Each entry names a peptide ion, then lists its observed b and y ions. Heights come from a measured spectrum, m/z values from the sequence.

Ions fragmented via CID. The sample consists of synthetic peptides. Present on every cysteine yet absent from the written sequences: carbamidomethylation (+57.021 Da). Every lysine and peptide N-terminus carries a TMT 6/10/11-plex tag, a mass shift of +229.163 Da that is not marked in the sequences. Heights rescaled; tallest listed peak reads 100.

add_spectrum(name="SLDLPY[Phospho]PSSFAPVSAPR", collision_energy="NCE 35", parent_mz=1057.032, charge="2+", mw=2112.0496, peaks=[(317.202, 3, "b1"), (343.209, 2, "y3"), (430.286, 10, "b2"), (545.313, 100, "b3"), (626.362, 21, "y6"), (658.397, 49, "b4"), (697.399, 11, "y7"), (728.337, 2, "y13(2+)"), (755.450, 2, "b5"), (844.468, 5, "y8"), (931.500, 4, "y9"), (998.480, 23, "b6"), (1018.532, 3, "y10"), (1115.584, 21, "y11"), (1358.614, 7, "y12"), (1416.665, 2, "b10"), (1455.667, 69, "y13"), (1487.702, 12, "b11"), (1568.751, 52, "y14"), (1683.823, 9, "b13"), (1796.862, 2, "y16"), (1841.892, 1, "b15")])

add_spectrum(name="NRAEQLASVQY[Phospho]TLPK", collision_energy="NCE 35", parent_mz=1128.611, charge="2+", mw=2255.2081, peaks=[(376.276, 20, "y1"), (473.328, 100, "y2"), (500.314, 7, "b2"), (550.307, 1, "b8(2+)"), (571.351, 7, "b3"), (586.413, 13, "y3"), (622.828, 2, "y8(2+)"), (658.347, 2, "y9(2+)"), (663.870, 5, "b10(2+)"), (687.460, 9, "y4"), (700.394, 29, "b4"), (785.385, 1, "b11(2+)"), (828.453, 17, "b5"), (835.909, 5, "b12(2+)"), (843.439, 9, "y12(2+)"), (878.958, 2, "y13(2+)"), (892.451, 8, "b13(2+)"), (930.490, 10, "y5"), (940.977, 6, "b14(2+)"), (941.537, 28, "b6"), (957.008, 7, "y14(2+)"), (1012.574, 38, "b7"), (1058.548, 8, "y6"), (1099.606, 21, "b8"), (1157.617, 7, "y7"), (1198.674, 21, "b9"), (1244.649, 24, "y8"), (1315.686, 16, "y9"), (1326.733, 18, "b10"), (1428.770, 7, "y10"), (1556.829, 2, "y11"), (1569.762, 9, "b11"), (1670.810, 9, "b12"), (1685.871, 22, "y12"), (1756.908, 9, "y13"), (1783.894, 61, "b13"), (1880.947, 4, "b14"), (1913.010, 2, "y14")])

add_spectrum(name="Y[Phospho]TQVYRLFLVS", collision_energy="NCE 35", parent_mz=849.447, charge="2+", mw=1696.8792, peaks=[(473.200, 2, "b1"), (560.773, 16, "b6(2+)"), (574.248, 1, "b2"), (617.315, 6, "b7(2+)"), (690.849, 35, "b8(2+)"), (702.306, 3, "b3"), (734.456, 4, "y6"), (747.391, 57, "b9(2+)"), (796.926, 100, "b10(2+)"), (801.375, 12, "b4"), (897.519, 6, "y7"), (964.438, 4, "b5"), (996.588, 2, "y8"), (1120.539, 2, "b6"), (1124.646, 1, "y9"), (1225.694, 3, "y10")])

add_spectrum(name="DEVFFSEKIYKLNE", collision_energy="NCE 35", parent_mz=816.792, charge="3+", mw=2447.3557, peaks=[(345.197, 26, "b1"), (474.240, 33, "b2"), (573.308, 26, "b3"), (683.429, 57, "y7(2+)"), (720.377, 100, "b4"), (732.445, 22, "y4"), (747.950, 7, "y8(2+)"), (777.434, 50, "b9(2+)"), (791.466, 30, "y9(2+)"), (858.966, 17, "b10(2+)"), (865.000, 24, "y10(2+)"), (867.445, 22, "b5"), (895.509, 39, "y5"), (938.535, 43, "y11(2+)"), (954.477, 11, "b6"), (988.069, 50, "y12(2+)"), (1008.593, 24, "y6"), (1052.590, 48, "y13(2+)"), (1083.520, 22, "b7"), (1094.137, 2, "b12(2+)"), (1365.851, 2, "y7"), (1440.777, 2, "b8")])

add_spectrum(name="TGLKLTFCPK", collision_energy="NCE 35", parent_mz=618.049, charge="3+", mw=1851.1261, peaks=[(237.168, 3, "y2(2+)"), (317.183, 4, "y3(2+)"), (331.218, 10, "b1"), (376.276, 29, "y1"), (388.239, 7, "b2"), (390.717, 1, "y4(2+)"), (429.794, 50, "b4(2+)"), (441.241, 1, "y5(2+)"), (473.328, 100, "y2"), (486.336, 70, "b5(2+)"), (501.323, 8, "b3"), (536.860, 89, "b6(2+)"), (610.394, 20, "b7(2+)"), (633.359, 31, "y3"), (676.412, 48, "y7(2+)"), (690.410, 95, "b8(2+)"), (732.954, 5, "y8(2+)"), (738.936, 8, "b9(2+)"), (761.465, 36, "y9(2+)"), (780.428, 34, "y4"), (858.581, 3, "b4"), (881.475, 20, "y5"), (971.665, 2, "b5"), (994.559, 8, "y6"), (1072.713, 1, "b6"), (1219.781, 3, "b7"), (1379.812, 4, "b8"), (1521.923, 1, "y9")])

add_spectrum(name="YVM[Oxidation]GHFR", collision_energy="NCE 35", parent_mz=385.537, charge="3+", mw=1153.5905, peaks=[(230.127, 44, "y3(2+)"), (258.638, 22, "y4(2+)"), (322.187, 67, "y2"), (332.155, 11, "y5(2+)"), (393.234, 22, "b1"), (417.212, 11, "b5(2+)"), (459.246, 33, "y3"), (492.302, 100, "b2"), (516.268, 89, "y4")])

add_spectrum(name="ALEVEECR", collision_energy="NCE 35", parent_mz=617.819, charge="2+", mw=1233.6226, peaks=[(175.119, 1, "y1"), (301.207, 17, "b1"), (335.150, 80, "y2"), (414.291, 12, "b2"), (464.192, 32, "y3"), (543.334, 42, "b3"), (593.235, 5, "y4"), (642.402, 24, "b4"), (692.303, 29, "y5"), (771.445, 62, "b5"), (821.346, 14, "y6"), (900.488, 100, "b6"), (934.430, 22, "y7"), (1060.518, 12, "b7")])

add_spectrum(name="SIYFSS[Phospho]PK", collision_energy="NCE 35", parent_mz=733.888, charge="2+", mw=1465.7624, peaks=[(317.202, 4, "b1"), (376.276, 16, "y1"), (430.286, 7, "b2"), (473.328, 100, "y2"), (575.791, 1, "y7(2+)"), (593.350, 9, "b3"), (640.327, 81, "y3"), (727.359, 1, "y4"), (740.418, 6, "b4"), (827.450, 3, "b5"), (874.427, 2, "y5"), (994.448, 2, "b6"), (1037.491, 3, "y6"), (1091.501, 1, "b7"), (1150.575, 1, "y7")])

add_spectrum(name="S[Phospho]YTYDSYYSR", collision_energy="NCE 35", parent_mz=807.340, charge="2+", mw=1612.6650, peaks=[(262.151, 1, "y2"), (397.169, 9, "b1"), (425.214, 4, "y3"), (588.278, 7, "y4"), (661.280, 2, "b3"), (675.310, 100, "y5"), (790.337, 15, "y6"), (824.343, 2, "b4"), (939.370, 42, "b5"), (953.400, 11, "y7"), (1026.402, 2, "b6"), (1054.448, 12, "y8"), (1189.465, 1, "b7"), (1217.511, 22, "y9"), (1352.529, 3, "b8"), (1439.561, 2, "b9")])